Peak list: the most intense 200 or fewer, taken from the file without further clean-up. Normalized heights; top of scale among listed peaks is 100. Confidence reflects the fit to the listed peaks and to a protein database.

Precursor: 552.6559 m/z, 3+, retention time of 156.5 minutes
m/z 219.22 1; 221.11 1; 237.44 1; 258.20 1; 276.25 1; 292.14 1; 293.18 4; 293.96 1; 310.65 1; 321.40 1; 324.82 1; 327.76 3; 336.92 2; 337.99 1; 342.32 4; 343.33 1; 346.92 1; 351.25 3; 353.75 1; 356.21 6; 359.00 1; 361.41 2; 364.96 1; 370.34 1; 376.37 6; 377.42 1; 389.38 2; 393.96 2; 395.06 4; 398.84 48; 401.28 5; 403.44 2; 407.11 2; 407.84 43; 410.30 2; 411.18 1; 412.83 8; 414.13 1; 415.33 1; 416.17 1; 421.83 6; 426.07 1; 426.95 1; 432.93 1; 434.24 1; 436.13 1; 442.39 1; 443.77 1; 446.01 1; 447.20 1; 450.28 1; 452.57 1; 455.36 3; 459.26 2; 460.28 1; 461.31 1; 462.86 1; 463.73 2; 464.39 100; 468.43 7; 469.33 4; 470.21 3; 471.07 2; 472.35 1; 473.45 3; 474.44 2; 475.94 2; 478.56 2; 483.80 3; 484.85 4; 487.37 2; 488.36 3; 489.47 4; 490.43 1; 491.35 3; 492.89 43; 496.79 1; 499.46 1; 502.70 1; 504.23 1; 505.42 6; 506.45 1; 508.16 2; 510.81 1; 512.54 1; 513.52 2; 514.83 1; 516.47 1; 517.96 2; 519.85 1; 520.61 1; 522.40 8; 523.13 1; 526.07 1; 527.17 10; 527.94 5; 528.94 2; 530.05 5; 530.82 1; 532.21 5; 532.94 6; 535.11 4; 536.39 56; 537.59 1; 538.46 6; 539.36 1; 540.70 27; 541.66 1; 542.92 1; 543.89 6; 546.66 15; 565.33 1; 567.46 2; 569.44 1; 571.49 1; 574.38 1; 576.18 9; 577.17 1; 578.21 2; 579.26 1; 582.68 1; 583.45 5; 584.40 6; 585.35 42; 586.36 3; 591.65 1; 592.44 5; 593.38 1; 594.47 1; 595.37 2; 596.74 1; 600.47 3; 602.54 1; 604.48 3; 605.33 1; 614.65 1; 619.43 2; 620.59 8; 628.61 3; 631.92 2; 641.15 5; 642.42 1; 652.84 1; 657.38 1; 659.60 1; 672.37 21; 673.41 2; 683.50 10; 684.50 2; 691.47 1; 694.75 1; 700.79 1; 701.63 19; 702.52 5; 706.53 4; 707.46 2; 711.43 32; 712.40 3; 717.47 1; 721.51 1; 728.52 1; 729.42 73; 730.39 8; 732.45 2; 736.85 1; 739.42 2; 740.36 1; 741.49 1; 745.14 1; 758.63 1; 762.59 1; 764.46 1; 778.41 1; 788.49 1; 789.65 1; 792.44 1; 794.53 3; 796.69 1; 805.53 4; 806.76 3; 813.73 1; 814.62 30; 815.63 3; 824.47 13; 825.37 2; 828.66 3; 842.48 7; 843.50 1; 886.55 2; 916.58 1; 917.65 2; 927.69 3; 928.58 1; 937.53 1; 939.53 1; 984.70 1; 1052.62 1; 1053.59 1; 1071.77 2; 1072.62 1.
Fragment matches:
y3	401.28
y4	488.36
y5	585.35
y6	672.37
y7	729.42
y8	842.48
y8 2+	421.83
b4	600.47
b5	701.63
b6	814.62
b6 2+	407.84
b7	927.69
b7 2+	464.39
b8 2+	492.89
b9	1071.77
b9 2+	536.39
y8-H2O	824.47
b5-H2O	683.50
b10-H2O 2+ or y11-H2O 2+	576.18
parent-H2O 3+	546.66
y5 M+1	586.36
y6 M+1	673.41
b5-H2O M+1	684.50
b5 M+1	702.52
y7 M+1	730.39
b6 M+1	815.63
y8-H2O M+1	825.37
y8 M+1	843.50
b7 M+1	928.58
b9 M+1	1072.62
Possible identities:
- (+229.16)-GSLLTILGSPSPER	99%
Mods: a TMT 6/10/11-plex tag on the N-terminus; Calculated monoisotopic mass: 1654.9457 Da; Precursor mass error: +0.1 ppm; Share of listed intensity explained: 55%; Bond coverage: 8 of 13; Species: Homo sapiens

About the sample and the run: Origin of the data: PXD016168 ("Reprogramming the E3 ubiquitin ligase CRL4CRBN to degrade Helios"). The biological material was derived from Homo sapiens. Sample conditions: run type: fraction series; strain: Jurkat; material: cells; health: T-cell acute lymphoblastic leukemia cell line; time: 4 hours; tmt channels: vehicle (DMSO) x3, ALV1 1 µM, ALV2 1 µM; fraction: 17. The sample was digested using trypsin. Fragmentation by CID; spectra measured on Orbitrap Fusion Lumos. Fragments were measured at unit resolution, so match them within 0.5 m/z.